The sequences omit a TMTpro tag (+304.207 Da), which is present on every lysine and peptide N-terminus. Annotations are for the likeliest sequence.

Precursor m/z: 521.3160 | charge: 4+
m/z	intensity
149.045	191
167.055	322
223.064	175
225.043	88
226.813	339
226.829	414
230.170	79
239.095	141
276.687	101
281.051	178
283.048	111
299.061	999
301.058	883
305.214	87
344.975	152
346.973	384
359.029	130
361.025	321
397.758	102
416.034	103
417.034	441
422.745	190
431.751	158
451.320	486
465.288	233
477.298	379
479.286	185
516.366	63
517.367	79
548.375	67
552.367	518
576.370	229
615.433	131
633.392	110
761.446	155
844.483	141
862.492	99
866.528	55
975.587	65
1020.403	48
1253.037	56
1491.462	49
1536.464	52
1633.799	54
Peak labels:
mz,ion
552.367,y2
451.320,y1
477.298,b2
576.370,b3
761.446,b5
844.483,b6-H2O
633.392,b4
276.687,y2²⁺
862.492,b6
305.214,tag ion
548.375,a3
975.587,b7
866.528,y6
Interpretation: TAVGQTIQIGSGITK, 0.99
Modifications: only the fixed ones; Formula: C79[13C]14H162N20[15N]4O28; Monoisotopic mass: 2081.2341 Da; Backbone bonds with an ion: 9 of 14; Neutral mass: 2081.235 Da; Stretches of unproven order: T1-A2, Q8-I9, G10-I13

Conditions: Protease for the digest: trypsin. Analysis was carried out on Orbitrap Fusion Lumos.